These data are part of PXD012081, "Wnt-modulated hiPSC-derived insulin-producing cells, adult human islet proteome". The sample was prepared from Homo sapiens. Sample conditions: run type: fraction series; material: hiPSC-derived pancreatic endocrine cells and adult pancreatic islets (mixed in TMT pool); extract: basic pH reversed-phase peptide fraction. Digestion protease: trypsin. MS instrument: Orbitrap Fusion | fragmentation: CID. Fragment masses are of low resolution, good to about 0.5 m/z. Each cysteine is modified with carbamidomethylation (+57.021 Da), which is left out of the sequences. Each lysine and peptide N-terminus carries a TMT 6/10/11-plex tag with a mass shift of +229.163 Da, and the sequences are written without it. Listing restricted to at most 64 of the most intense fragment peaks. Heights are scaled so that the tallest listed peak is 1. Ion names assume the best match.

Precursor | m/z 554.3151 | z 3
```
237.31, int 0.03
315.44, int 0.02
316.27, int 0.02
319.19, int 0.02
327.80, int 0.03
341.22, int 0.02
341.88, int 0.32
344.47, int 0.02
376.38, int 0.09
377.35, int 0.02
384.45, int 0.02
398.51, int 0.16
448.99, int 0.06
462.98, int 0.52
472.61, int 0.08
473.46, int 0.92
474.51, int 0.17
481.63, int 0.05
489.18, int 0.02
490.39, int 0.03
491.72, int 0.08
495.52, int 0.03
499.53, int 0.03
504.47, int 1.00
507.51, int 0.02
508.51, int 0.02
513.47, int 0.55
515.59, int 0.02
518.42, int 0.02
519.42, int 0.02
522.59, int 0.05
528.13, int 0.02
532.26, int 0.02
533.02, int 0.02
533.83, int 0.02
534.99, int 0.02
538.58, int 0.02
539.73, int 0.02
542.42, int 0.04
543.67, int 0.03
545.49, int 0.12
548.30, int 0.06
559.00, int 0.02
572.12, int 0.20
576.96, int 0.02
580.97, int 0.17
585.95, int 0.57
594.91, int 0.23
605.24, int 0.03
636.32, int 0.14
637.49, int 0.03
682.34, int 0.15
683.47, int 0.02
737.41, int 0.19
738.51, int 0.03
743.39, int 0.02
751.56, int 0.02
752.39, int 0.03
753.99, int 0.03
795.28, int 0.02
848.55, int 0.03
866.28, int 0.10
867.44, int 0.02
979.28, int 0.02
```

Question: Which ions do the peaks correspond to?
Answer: 237.31 [y2++], 341.88 [b4++], 376.38 [y1], 377.35 [y1 iso1], 398.51 [b5++], 462.98 [b6++], 473.46 [y2], 474.51 [y2 iso1], 490.39 [y6++], 504.47 [b7-H2O++], 513.47 [b7++], 545.49 [b3], 585.95 [b8-H2O++], 594.91 [b8++], 636.32 [y3], 637.49 [y3 iso1], 682.34 [b4], 683.47 [b4 iso1], 737.41 [y4], 738.51 [y4 iso1], 795.28 [b5], 866.28 [y5], 867.44 [y5 iso1]

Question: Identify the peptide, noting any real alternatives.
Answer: ESVHLETYPK (very high)

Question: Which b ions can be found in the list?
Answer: b3, b4, b5, b6, b7 and b8.